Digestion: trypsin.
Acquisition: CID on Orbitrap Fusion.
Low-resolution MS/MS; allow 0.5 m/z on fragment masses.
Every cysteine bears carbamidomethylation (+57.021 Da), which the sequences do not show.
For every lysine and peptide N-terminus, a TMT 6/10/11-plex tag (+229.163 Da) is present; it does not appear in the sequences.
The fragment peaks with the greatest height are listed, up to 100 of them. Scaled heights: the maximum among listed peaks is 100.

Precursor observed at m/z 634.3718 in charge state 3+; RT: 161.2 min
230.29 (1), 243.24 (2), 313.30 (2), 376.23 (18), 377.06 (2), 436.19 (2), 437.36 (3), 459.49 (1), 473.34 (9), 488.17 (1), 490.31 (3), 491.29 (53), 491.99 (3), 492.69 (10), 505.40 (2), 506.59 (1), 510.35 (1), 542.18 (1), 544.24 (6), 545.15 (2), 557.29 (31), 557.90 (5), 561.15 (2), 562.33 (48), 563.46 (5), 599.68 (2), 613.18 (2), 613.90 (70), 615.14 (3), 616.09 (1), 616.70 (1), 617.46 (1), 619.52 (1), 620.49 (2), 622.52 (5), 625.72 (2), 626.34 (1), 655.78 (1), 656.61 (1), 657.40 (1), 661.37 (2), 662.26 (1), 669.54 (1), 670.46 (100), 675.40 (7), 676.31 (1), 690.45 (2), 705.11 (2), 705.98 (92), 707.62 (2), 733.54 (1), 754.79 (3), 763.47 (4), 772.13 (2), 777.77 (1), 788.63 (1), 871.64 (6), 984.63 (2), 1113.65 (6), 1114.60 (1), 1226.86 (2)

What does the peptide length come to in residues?
13 amino acid residues.

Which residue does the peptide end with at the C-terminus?
Lysine (K).

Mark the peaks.
y1 = 376.23; y2 = 491.29; y3 = 562.33; y4 = 675.40; b6 = 871.64; b7++ = 492.69; b8 = 1113.65; b8++ = 557.29; b9 = 1226.86; b9++ = 613.90; b10++ = 670.46; b11++ = 705.98; b12++ = 763.47; y2-H2O = 473.34; y3-H2O = 544.24; y1 M+1 = 377.06; y3-H2O M+1 = 545.15; y3 M+1 = 563.46; y4 M+1 = 676.31; b8 M+1 = 1114.60

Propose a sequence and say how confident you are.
{"GLEDQVLELLADK": "very strong, 99%"}

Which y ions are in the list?
y1, y2, y3 and y4.

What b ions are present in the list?
b6, b7, b8, b9, b10, b11 and b12.

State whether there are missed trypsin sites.
Zero missed sites.